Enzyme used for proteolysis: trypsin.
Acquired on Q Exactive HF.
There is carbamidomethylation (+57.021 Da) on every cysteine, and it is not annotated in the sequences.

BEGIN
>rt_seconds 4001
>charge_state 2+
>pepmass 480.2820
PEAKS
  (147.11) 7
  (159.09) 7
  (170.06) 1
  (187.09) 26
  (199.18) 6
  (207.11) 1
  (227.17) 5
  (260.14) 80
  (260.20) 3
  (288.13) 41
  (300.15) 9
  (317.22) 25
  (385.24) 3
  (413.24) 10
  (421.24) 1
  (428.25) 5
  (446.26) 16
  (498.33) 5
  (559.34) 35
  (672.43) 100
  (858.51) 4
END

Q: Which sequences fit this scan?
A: TWLLEGLK (prob. 0.99)

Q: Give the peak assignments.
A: 147.11 = y1 | 159.09 = imm. W | 199.18 = internal LL-CO | 227.17 = internal LL | 260.14 = a2 | 260.20 = y2 | 288.13 = b2 | 300.15 = internal LEG | 317.22 = y3 | 413.24 = internal LLEG | 421.24 = y7-NH3²⁺ | 428.25 = y4-H2O | 446.26 = y4 | 559.34 = y5 | 672.43 = y6 | 858.51 = y7

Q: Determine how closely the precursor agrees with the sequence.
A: We calculate m/z 480.2817, so the error is +0.7 ppm.